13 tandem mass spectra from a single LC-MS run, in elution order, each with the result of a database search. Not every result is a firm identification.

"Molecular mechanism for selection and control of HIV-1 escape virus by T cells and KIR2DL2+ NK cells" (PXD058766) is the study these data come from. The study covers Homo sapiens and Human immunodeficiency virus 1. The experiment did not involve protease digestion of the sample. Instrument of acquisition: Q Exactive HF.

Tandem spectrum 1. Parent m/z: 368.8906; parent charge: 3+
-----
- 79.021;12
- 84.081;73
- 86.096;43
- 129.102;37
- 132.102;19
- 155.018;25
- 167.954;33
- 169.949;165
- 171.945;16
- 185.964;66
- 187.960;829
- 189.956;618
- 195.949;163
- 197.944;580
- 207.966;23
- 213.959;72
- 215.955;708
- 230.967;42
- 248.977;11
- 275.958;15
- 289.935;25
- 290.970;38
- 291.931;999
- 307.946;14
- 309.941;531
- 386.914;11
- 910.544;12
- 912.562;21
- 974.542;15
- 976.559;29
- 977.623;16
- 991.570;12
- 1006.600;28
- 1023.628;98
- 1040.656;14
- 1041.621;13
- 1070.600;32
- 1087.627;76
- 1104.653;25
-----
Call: KAKM(+15.99)KNKQL, probability 0.90
Theoretical neutral mass: 1103.6485 Da; Precursor mass error: +1.3 ppm; Measured neutral mass: 1103.650 Da
Fragment ions:
84.081,immonium K-NH3
86.096,immonium L/I
132.102,y1
912.562,y8-CH4SO
976.559,y8
1104.653,prec

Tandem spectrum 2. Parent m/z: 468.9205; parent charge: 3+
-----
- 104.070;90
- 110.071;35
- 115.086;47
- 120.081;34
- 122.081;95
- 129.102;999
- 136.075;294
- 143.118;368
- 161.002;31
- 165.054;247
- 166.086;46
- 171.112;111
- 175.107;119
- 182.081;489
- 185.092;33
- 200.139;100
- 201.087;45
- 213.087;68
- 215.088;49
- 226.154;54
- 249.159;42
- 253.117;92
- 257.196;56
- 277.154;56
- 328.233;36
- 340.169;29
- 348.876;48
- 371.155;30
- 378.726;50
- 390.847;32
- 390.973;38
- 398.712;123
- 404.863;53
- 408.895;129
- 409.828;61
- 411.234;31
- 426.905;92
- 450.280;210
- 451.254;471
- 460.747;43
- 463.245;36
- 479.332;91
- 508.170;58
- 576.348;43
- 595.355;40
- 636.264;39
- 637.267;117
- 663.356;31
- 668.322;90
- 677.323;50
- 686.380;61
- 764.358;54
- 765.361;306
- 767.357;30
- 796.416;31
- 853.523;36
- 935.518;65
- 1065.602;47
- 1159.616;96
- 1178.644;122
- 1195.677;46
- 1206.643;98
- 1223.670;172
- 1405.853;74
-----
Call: KAKPVNSKPDSAY, probability 0.99
Theoretical neutral mass: 1403.7409 Da; Precursor mass error: -0.9 ppm; Protein's organism: Homo sapiens; Measured neutral mass: 1403.740 Da
Fragment ions:
136.075,immonium Y
182.081,y1
200.139,b2
253.117,y2
328.233,b3
371.155,int PDSA
463.245,prec-NH3(3+)
767.357,y7
853.523,b8
1065.602,b10
1195.677,a12
1206.643,b12-NH3
1223.670,b12

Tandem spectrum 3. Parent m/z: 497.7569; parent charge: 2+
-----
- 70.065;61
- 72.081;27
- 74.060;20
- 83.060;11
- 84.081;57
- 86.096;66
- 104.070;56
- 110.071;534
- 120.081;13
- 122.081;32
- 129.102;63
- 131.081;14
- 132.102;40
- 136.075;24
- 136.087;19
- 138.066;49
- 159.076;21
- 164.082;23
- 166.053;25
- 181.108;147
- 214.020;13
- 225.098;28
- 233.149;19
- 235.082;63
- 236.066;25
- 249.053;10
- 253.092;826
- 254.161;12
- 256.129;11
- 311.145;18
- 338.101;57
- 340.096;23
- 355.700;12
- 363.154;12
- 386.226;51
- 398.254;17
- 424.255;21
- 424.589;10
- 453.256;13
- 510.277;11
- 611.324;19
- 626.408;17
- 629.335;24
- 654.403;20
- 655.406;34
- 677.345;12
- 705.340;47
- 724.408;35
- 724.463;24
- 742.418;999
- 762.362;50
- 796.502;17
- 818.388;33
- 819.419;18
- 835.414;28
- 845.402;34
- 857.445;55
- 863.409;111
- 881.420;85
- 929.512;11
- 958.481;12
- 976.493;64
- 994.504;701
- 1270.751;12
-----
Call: HDPRAQGTL, probability 0.99
Theoretical neutral mass: 993.4992 Da; Precursor mass error: +0.1 ppm; Protein's organism: Homo sapiens; Measured neutral mass: 993.499 Da
Fragment ions:
70.065,immonium P
74.060,immonium T
86.096,immonium L/I
110.071,immonium H
131.081,int GT-CO
132.102,y1
159.076,int GT
225.098,a2
233.149,y2
235.082,b2-H2O
253.092,b2
254.161,int PR
453.256,int PRAQ
510.277,int PRAQG
611.324,int PRAQGT
677.345,a6
705.340,b6
724.408,y7-H2O
742.418,y7
762.362,b7
835.414,a8
845.402,b8-H2O
857.445,y8
863.409,b8
994.504,prec

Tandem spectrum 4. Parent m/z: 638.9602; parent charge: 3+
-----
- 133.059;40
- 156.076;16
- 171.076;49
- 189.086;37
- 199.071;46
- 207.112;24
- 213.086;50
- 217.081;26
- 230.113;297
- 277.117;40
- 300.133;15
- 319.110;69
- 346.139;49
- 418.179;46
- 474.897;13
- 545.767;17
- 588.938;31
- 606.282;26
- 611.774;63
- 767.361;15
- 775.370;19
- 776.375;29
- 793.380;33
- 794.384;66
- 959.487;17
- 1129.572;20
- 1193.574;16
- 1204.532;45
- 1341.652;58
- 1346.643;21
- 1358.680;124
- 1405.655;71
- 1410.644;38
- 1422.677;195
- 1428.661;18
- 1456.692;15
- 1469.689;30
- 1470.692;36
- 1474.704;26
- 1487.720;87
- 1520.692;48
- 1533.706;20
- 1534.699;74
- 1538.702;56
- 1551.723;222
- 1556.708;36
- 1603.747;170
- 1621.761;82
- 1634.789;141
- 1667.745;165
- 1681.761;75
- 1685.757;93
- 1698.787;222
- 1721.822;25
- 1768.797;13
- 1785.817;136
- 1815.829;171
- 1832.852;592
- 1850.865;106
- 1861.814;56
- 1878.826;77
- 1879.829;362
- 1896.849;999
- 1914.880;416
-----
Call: ESFEGM(+15.99)KMRSTKQEPN, probability 0.80; else ESFEGMKM(+15.99)RSTKQEPN, probability 0.20
Protein's organism: Homo sapiens; Measured neutral mass: 1913.859 Da
Fragment ions under the best match:
133.059,y1
189.086,a2
199.071,b2-H2O
213.086,y2-NH3
217.081,b2
230.113,y2
346.139,b3-H2O
545.767,y9(2+)
767.361,y13-H2O(2+)
959.487,y8
1358.680,y12-CH4SO
1405.655,y12-NH3
1410.644,b12-H2O
1422.677,y12
1428.661,b12
1487.720,y13-CH4SO
1533.706,y13-H2O
1534.699,y13-NH3
1538.702,b13-H2O
1551.723,y13
1556.708,b13
1621.761,b14-CH4SO
1634.789,y14-CH4SO
1667.745,b14-H2O
1681.761,y14-NH3
1685.757,b14
1698.787,y14
1721.822,y15-CH4SO
1768.797,y15-NH3
1785.817,y15

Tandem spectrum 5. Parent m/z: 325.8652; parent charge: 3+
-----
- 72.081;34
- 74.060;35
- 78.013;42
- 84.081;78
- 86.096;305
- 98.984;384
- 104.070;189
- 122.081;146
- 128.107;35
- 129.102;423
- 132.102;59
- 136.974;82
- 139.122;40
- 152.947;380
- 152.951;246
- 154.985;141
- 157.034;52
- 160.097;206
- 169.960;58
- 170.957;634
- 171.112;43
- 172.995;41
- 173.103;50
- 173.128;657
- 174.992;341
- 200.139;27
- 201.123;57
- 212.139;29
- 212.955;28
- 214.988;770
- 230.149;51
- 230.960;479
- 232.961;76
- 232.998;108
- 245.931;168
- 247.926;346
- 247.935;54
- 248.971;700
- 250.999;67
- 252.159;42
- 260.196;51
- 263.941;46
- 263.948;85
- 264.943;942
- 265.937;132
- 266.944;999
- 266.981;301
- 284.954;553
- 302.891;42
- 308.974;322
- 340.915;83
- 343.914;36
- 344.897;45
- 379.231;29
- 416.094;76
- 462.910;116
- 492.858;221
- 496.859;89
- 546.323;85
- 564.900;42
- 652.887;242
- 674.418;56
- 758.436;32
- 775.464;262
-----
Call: SITKNTAKL, probability 0.90
Theoretical neutral mass: 974.5760 Da; Precursor mass error: -2.3 ppm; Protein's organism: Homo sapiens; Measured neutral mass: 974.574 Da
Fragment ions:
74.060,immonium T
84.081,immonium K-NH3
86.096,immonium L/I
132.102,y1
173.128,a2
201.123,b2
260.196,y2
379.231,y7-H2O(2+)
546.323,y5
674.418,y6
758.436,y7-NH3
775.464,y7

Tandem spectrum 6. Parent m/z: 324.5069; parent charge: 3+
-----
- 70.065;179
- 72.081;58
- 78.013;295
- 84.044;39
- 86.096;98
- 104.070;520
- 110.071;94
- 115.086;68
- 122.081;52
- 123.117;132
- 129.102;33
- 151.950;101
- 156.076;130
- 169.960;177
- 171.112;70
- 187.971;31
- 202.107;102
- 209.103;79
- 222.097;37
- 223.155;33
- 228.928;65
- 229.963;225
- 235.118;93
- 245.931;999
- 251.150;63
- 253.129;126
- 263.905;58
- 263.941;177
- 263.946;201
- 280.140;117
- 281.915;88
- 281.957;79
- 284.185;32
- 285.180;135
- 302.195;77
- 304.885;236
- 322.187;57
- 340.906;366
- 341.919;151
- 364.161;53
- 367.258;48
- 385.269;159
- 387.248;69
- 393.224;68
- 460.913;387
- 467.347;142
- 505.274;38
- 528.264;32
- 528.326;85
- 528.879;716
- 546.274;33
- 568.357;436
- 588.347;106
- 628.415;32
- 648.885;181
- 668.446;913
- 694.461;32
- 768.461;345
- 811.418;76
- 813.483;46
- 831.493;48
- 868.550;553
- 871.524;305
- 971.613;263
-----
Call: AAHLPTQPH, probability 0.90
Theoretical neutral mass: 970.4985 Da; Precursor mass error: +0.4 ppm; Protein's organism: Homo sapiens; Measured neutral mass: 970.499 Da
Fragment ions:
70.065,immonium P
84.044,immonium Q-NH3
86.096,immonium L/I
110.071,immonium H
115.086,a2
156.076,y1
235.118,y2-H2O
253.129,y2
280.140,b3
364.161,y3-NH3
393.224,b4
811.418,y7-H2O

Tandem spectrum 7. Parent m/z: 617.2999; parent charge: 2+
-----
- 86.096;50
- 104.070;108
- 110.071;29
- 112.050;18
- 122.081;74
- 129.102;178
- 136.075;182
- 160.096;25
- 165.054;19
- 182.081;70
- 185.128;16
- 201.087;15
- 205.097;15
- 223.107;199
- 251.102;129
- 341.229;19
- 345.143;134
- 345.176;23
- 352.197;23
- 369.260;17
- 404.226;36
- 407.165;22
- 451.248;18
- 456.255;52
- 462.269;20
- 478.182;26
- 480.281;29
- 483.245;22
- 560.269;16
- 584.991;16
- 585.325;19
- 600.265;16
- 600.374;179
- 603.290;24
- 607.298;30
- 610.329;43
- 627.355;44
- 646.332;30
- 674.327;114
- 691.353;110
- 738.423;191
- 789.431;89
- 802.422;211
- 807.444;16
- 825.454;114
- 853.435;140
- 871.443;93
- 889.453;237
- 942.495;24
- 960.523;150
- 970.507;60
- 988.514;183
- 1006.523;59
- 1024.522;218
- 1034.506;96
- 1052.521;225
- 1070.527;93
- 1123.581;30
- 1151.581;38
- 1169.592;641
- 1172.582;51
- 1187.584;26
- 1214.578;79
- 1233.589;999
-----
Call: LARDM(+15.99)AKSYY, probability 0.99
Theoretical neutral mass: 1232.5860 Da; Precursor mass error: -0.6 ppm; Protein's organism: Homo sapiens; Measured neutral mass: 1232.585 Da
Fragment ions:
86.096,immonium L/I
136.075,immonium Y
182.081,y1
185.128,b2
341.229,b3
345.143,y2
456.255,b4
560.269,y4
603.290,b5
610.329,b6-CH4SO
646.332,a6
674.327,b6
738.423,b7-CH4SO
802.422,b7
825.454,b8-CH4SO
871.443,b8-H2O
889.453,b8
988.514,b9-CH4SO
1024.522,a9
1034.506,b9-H2O
1052.521,b9
1233.589,prec

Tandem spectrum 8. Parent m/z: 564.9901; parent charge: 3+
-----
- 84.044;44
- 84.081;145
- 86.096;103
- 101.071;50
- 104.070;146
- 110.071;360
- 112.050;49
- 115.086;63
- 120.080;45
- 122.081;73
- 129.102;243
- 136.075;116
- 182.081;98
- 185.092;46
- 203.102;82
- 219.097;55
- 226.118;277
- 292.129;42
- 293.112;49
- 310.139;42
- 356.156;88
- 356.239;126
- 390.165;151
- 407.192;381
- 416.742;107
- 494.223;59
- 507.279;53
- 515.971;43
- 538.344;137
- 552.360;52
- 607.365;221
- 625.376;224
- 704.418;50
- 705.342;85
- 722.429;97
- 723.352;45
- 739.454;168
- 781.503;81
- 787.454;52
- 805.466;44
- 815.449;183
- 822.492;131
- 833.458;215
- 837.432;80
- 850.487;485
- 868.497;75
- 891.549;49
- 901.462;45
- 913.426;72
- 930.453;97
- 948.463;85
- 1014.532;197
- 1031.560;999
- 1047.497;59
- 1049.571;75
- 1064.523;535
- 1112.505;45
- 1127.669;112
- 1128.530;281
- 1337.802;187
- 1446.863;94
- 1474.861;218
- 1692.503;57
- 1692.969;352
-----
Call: RGPIKTKQFAPIHAE, probability 0.90
Theoretical neutral mass: 1691.9471 Da; Precursor mass error: +0.8 ppm; Protein's organism: Homo sapiens; Measured neutral mass: 1691.948 Da
Fragment ions:
84.044,immonium E-H2O
84.081,immonium K-NH3
86.096,immonium L/I
101.071,immonium Q
110.071,immonium H
120.080,immonium F
219.097,y2
226.118,y4-H2O(2+)
356.156,y3
552.360,b5
781.503,b7
891.549,b8-H2O
1127.669,b10
1337.802,b12
1446.863,a13
1474.861,b13

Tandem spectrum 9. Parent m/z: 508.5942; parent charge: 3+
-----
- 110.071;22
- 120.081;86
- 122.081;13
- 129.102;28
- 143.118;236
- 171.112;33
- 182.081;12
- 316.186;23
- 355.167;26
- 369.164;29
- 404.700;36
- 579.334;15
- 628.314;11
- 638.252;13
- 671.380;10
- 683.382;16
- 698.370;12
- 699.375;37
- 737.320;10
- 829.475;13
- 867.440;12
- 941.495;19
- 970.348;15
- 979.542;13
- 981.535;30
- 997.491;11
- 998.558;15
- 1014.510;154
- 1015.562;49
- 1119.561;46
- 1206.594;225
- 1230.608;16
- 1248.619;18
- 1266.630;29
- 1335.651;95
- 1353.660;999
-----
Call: GIFSSRTFHRAASS, probability 0.90
Theoretical neutral mass: 1522.7641 Da; Precursor mass error: -2.2 ppm; Protein's organism: Homo sapiens; Measured neutral mass: 1522.761 Da
Fragment ions:
110.071,immonium H
120.081,immonium F
143.118,a2
171.112,b2
628.314,y6
1014.510,y9-H2O
1119.561,y10
1206.594,y11
1335.651,y12-H2O
1353.660,y12

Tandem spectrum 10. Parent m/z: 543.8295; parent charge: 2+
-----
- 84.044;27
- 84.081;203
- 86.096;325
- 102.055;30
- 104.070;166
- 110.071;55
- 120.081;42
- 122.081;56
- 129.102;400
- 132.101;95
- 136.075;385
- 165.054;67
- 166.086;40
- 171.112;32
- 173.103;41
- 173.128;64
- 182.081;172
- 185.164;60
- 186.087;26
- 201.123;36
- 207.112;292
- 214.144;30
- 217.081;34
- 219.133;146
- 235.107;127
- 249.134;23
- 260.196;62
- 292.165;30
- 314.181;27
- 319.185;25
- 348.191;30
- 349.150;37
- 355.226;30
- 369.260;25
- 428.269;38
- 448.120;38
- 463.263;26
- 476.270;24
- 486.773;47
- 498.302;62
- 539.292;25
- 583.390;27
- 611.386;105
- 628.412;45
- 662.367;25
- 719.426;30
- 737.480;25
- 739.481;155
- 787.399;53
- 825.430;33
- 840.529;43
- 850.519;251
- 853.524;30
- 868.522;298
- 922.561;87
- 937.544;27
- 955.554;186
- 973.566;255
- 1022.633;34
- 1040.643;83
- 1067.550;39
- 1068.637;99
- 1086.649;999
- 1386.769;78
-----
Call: VIREIKESI, probability 0.70; else LDIRLKESI, probability 0.25
Measured neutral mass: 1085.644 Da
Fragment ions under the best match:
84.044,immonium E-H2O
84.081,immonium K-NH3
86.096,immonium L/I
102.055,immonium E
132.101,y1
185.164,a2
201.123,y2-H2O
219.133,y2
369.260,b3
476.270,y4
498.302,b4
583.390,a5
611.386,b5
739.481,b6
840.529,a7
850.519,b7-H2O
868.522,b7
937.544,b8-H2O
955.554,b8
1086.649,prec

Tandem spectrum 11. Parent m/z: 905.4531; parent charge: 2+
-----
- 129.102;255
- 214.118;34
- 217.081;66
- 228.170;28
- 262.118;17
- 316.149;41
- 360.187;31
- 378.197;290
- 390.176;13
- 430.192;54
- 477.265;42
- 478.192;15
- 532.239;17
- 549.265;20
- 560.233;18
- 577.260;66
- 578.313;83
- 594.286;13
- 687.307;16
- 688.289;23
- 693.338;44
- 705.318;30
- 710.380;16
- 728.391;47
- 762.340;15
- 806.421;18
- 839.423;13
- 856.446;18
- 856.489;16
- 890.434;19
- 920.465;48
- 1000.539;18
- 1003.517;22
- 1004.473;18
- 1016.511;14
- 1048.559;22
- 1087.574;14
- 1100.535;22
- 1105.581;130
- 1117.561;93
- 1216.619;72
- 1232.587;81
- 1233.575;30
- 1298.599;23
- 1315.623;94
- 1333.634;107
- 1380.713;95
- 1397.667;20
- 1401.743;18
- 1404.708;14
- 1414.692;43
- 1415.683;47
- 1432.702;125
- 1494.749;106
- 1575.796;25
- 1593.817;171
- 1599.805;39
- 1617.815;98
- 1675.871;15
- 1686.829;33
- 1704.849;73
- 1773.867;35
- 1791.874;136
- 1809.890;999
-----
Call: TDVNFQGKNLDTVKGSS, probability 0.99
Theoretical neutral mass: 1808.8905 Da; Precursor mass error: +0.7 ppm; Protein's organism: Homo sapiens; Measured neutral mass: 1808.892 Da
Fragment ions:
214.118,int VN
217.081,b2
228.170,int VK
262.118,int NF
316.149,b3
360.187,y4-H2O
378.197,y4
390.176,int NFQ
430.192,b4
477.265,y5
549.265,a5
560.233,b5-NH3
577.260,b5
578.313,y6
687.307,b6-H2O
688.289,b6-NH3
693.338,y7
705.318,b6
762.340,b7
806.421,y8
890.434,b8
920.465,y9
1004.473,b9
1048.559,y10
1087.574,y11-H2O
1100.535,b10-NH3
1105.581,y11
1117.561,b10
1216.619,y12-NH3
1232.587,b11
1315.623,b12-H2O
1333.634,b12
1380.713,y13
1404.708,a13
1414.692,b13-H2O
1415.683,b13-NH3
1432.702,b13
1494.749,y14
1575.796,y15-H2O
1593.817,y15
1599.805,b15-H2O
1617.815,b15
1686.829,b16-H2O
1704.849,b16
1809.890,prec

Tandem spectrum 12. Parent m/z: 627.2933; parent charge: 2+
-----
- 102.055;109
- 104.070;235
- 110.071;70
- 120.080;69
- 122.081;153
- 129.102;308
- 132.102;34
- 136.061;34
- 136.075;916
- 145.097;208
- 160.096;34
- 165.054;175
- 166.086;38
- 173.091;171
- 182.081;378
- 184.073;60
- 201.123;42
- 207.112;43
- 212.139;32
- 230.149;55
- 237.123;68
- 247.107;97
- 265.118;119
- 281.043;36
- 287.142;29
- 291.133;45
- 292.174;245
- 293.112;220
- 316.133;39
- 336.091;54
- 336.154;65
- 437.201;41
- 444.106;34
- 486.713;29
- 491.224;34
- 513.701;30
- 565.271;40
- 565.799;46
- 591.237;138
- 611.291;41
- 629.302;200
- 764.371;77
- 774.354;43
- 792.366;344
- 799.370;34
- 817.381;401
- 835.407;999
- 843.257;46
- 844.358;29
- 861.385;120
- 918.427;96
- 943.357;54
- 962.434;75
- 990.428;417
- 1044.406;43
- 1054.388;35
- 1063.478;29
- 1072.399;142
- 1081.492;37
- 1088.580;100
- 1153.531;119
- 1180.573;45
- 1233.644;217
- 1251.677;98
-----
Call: TAYTPQTHTSF, probability 0.99
Theoretical neutral mass: 1252.5724 Da; Precursor mass error: -0.3 ppm; Protein's organism: Homo sapiens; Measured neutral mass: 1252.572 Da
Fragment ions:
110.071,immonium H
120.080,immonium F
136.075,immonium Y
145.097,a2
166.086,y1
173.091,b2
336.154,b3
437.201,b4
491.224,y4
565.271,int PQTHT
799.370,y7-H2O
817.381,y7
918.427,y8
1063.478,y9-H2O
1081.492,y9

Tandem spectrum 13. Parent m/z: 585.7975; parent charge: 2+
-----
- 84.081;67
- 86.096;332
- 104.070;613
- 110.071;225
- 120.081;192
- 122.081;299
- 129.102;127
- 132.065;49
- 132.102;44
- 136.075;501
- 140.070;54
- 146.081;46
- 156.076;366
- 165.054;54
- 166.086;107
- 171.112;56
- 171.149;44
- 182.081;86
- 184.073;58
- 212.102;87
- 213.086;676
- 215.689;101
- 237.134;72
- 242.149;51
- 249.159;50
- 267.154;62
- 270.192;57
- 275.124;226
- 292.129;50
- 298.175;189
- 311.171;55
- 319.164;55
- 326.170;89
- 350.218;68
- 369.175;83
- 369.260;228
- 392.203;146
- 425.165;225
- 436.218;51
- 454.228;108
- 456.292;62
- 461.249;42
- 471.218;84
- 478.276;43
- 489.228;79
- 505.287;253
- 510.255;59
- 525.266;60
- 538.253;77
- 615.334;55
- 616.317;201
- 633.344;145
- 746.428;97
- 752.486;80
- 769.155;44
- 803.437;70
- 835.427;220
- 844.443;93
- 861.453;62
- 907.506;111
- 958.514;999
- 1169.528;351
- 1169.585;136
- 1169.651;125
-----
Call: (-17.03)-QTPDIQLVHH, probability 0.99
Theoretical neutral mass: 1169.5829 Da; Precursor mass error: -2.1 ppm; Protein's organism: Homo sapiens; Measured neutral mass: 1169.580 Da
Fragment ions:
86.096,immonium L/I
110.071,immonium H
156.076,y1
213.086,b2
237.134,int VH
242.149,int IQ
275.124,y2-H2O
292.129,b3-H2O
326.170,int PDI
350.218,int LVH
392.203,y3
425.165,b4
454.228,int PDIQ
478.276,int QLVH
505.287,y4
510.255,a5
538.253,b5
616.317,y5-NH3
633.344,y5
746.428,y6
861.453,y7
958.514,y8